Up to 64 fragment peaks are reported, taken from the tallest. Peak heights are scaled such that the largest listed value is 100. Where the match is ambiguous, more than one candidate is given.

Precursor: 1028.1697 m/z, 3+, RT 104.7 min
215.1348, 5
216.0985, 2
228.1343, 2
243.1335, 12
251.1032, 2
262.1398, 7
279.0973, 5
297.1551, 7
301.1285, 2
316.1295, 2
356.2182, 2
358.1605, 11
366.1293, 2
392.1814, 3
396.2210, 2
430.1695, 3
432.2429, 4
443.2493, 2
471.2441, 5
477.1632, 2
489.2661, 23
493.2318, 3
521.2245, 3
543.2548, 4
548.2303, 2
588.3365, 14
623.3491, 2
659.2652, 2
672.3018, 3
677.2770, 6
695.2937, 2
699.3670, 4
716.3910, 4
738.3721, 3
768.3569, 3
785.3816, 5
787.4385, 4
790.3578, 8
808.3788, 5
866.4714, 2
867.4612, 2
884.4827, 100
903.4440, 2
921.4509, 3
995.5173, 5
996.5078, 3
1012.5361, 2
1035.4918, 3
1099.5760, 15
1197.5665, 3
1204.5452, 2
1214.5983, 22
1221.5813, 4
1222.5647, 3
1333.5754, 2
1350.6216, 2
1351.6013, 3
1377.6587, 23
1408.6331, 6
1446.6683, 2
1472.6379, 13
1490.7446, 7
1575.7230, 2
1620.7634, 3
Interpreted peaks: 262.14 is y2 | 432.24 is y4 | 489.27 is y5 | 588.34 is y6 | 716.39 is y7 | 787.44 is y8 | 884.48 is y9 | 1012.54 is y10 | 1099.58 is y11 | 1214.60 is y12 | 1377.66 is y13 | 1490.74 is y14 | 243.13 is b2 | 358.16 is b3 | 521.22 is b4 | 695.29 is b6 | 808.38 is b7 | 921.45 is b8 | 1035.49 is b9 | 1221.58 is b10 | 1350.62 is b11 | 699.37 is y7-NH3 | 866.47 is y9-H2O | 867.46 is y9-NH3 | 995.52 is y10-NH3 | 1197.57 is y12-NH3 | 677.28 is b6-H2O | 790.36 is b7-H2O | 903.44 is b8-H2O | 1204.55 is b10-NH3 | 1333.58 is b11-NH3 | 1446.67 is b12-NH3 | 1575.72 is b13-NH3 | 215.13 is a2 | 493.23 is a4 | 216.10 is int(SQ) | 228.13 is int(LN) | 251.10 is int(YS) | 279.10 is int(DY) | 297.16 is int(QPA) | 301.13 is int(NW) | 316.13 is int(WE) | 356.22 is int(LEL) | 366.13 is int(DYS) | 392.18 is int(LYD) | 396.22 is int(PAQV) | 430.17 is int(NWE) | 543.25 is int(LNWE)
Sequence: IEDYSSILNWELELYDSQPAQVGGIDK [99%]
Chemical formula: C138H208N32O48
Intensity explained: 86%
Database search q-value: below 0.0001
From protein: Vacuolar aminopeptidase 1 (SMACR_04402, A0A8S8ZKZ4)
Location: 279-305
Organism: Sordaria macrospora
Measured neutral mass: 3081.487 Da
Residues the ladder does not order: I1-E2, L12-E13, G24-I25, D26-K27

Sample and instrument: Species of origin: Sordaria macrospora. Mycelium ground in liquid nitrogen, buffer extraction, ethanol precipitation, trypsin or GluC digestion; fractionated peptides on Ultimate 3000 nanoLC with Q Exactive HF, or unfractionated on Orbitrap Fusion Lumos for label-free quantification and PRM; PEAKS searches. Sample details: strain: R19027 (wild type); genotype: wild type; genome: PRJNA391581; material: mycelium; time: 7 days; medium: BMM liquid medium; method: trypsin digestion, pH 8. The enzyme used for digestion was trypsin.